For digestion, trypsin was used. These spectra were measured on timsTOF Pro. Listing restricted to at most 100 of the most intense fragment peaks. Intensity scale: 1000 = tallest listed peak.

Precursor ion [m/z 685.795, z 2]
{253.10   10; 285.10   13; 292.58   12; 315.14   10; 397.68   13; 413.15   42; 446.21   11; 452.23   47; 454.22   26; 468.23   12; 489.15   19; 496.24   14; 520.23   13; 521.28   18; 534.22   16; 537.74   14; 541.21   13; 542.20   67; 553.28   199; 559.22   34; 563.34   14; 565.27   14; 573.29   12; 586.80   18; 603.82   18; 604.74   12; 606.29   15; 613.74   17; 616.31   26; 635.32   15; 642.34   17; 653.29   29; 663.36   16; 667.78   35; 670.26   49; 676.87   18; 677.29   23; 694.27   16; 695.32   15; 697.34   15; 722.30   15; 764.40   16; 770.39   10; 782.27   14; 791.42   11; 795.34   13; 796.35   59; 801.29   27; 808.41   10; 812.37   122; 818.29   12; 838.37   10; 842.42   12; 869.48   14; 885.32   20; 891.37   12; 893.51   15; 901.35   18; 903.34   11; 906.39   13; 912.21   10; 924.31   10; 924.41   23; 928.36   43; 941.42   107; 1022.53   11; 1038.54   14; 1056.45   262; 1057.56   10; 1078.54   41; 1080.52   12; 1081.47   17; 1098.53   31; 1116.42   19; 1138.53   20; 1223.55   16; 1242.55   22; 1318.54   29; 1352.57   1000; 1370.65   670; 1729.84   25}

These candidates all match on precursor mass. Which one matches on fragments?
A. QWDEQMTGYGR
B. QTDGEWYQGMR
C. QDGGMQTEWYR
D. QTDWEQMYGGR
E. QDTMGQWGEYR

Candidate A, QWDEQMTGYGR.

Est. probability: 99%
Ion assignments: 315.14 b2+ | 397.68 y7-H2O++ | 413.15 b3-NH3+ | 452.23 y4+ | 541.21 b4-H2O+ | 542.20 b4-NH3+ | 553.28 y5+ | 559.22 b4+ | 670.26 b5-NH3+ | 677.29 precursor-NH3++ | 795.34 y7-NH3+ | 801.29 b6-NH3+ | 812.37 y7+ | 901.35 b7-H2O+ | 941.42 y8+ | 1056.45 y9+